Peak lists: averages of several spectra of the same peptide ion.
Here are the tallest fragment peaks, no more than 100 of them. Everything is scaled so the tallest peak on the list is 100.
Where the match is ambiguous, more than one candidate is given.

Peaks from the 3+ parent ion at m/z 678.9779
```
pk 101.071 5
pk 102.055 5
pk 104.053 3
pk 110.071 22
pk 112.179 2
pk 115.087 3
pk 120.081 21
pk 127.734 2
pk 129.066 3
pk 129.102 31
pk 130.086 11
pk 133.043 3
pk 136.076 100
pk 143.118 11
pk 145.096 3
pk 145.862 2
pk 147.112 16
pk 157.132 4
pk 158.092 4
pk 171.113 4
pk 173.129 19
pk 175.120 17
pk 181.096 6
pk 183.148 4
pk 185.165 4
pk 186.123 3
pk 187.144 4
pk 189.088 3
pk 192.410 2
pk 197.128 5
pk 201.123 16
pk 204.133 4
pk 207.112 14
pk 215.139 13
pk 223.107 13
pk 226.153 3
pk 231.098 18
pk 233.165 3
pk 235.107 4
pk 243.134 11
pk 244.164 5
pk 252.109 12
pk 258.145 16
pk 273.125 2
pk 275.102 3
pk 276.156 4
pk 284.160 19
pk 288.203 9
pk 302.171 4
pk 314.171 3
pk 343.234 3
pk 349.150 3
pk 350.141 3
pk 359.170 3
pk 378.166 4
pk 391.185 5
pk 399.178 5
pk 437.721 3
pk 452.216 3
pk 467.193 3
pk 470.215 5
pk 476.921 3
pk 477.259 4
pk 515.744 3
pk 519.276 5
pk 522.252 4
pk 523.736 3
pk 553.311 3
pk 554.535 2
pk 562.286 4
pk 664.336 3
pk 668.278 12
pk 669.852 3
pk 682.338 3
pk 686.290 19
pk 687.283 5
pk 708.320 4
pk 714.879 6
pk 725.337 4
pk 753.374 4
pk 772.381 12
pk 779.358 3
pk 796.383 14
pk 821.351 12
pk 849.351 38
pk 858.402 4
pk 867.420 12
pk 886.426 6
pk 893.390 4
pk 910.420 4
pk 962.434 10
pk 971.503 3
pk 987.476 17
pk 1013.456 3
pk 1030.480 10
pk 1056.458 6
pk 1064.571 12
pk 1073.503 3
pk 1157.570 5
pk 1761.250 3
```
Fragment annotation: y1 at 147.11, y2 at 276.16, y3 at 391.19, y4 at 519.28, y5 at 725.34, y6 at 796.38, y7 at 910.42, b2 at 252.11, b3 at 399.18, b4 at 470.22, b6 at 686.29, b7 at 849.35, b8 at 962.43, y1-18 at 129.10, y1-17 at 130.09, y2-18 at 258.15, y5-17 at 708.32, y6-17 at 779.36, y7-17 at 893.39, y8-17 at 1056.46, b6-18 at 668.28, a7 at 821.35, int YNA at 349.15, immonium E at 102.06, immonium H at 110.07, immonium F at 120.08, immonium Y at 136.08, b6 isotope at 687.28
Suggested sequence: NHFASEYIYNAY[Carbamyl]KDEK
Estimated confidence: very strong
Modifications: carbamylation on Y12
Matched intensity: 49%
Taxon: Escherichia coli
Order not shown by the fragments: N1-H2, S5-E6

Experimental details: The biological material was derived from Escherichia coli. Ions fragmented via HCD.